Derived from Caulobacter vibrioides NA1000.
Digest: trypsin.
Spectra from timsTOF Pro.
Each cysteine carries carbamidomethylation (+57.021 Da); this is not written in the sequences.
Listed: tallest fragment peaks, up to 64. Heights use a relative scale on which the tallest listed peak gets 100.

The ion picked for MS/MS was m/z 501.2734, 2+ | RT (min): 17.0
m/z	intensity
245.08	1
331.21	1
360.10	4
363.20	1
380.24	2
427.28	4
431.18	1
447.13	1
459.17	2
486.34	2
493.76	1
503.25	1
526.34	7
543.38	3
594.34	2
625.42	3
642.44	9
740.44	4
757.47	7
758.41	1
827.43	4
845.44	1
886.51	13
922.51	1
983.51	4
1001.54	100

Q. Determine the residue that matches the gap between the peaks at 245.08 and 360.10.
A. Gap of 115.02 observed, consistent with residue mass 115.03 for aspartate (D).

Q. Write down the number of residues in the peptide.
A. The peptide is 8 residues long.

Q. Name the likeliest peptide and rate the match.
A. DEDVVLRR 99%

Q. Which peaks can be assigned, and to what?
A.
245.08	b2
360.10	b3
427.28	y3-NH3
431.18	a4
459.17	b4
526.34	y4-NH3
543.38	y4
625.42	y5-NH3
642.44	y5
740.44	y6-NH3
757.47	y6
827.43	b7
886.51	y7
1001.54	parent

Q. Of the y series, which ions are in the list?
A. y4, y5, y6 and y7.

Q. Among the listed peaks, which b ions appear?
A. b2, b3, b4 and b7.